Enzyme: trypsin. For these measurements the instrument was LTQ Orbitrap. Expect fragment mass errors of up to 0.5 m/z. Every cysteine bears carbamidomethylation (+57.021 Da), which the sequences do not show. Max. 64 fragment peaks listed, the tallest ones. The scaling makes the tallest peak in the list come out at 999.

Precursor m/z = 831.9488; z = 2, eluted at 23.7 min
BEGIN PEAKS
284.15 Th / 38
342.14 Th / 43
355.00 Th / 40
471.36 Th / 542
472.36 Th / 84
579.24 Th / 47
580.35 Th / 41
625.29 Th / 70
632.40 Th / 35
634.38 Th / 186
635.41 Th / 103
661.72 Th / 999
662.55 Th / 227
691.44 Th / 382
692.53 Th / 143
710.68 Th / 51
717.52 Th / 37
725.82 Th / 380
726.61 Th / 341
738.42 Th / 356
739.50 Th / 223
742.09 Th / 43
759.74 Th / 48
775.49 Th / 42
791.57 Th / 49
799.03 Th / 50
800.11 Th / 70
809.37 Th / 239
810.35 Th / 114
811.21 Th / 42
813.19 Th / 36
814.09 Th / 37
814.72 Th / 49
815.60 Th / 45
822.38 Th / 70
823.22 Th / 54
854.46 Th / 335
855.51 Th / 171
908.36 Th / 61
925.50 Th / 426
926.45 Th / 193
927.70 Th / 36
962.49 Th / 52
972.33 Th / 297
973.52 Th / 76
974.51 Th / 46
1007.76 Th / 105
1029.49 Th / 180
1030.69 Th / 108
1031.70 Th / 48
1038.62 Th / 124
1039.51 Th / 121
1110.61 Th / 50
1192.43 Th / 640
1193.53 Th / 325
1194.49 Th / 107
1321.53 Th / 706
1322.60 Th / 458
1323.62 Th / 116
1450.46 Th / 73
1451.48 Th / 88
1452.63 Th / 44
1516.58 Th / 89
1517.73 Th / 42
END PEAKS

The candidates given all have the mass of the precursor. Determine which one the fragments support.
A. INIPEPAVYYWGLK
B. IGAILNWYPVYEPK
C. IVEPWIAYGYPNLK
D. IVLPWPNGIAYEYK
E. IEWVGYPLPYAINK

C
Matched b and y ions by option: 4 for A, 4 for B, 19 for C, 4 for D and 3 for E.

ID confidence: confident
Fragment annotation:
b3: 342.14
y4: 471.36
y4 13C: 472.36
b5: 625.29
y5: 634.38
y11(2+): 661.72
y6: 691.44
y6 13C: 692.53
y12(2+): 725.82
b6: 738.42
b6 13C: 739.50
y13(2+): 775.49
b7-H2O: 791.57
b7: 809.37
b7 13C: 810.35
y7: 854.46
y7 13C: 855.51
y8-NH3: 908.36
y8: 925.50
y8 13C: 926.45
b8: 972.33
b8 13C: 973.52
b9: 1029.49
b9 13C: 1030.69
y9: 1038.62
b10: 1192.43
b10 13C: 1193.53
y11: 1321.53
y11 13C: 1322.60
b13: 1516.58
b13 13C: 1517.73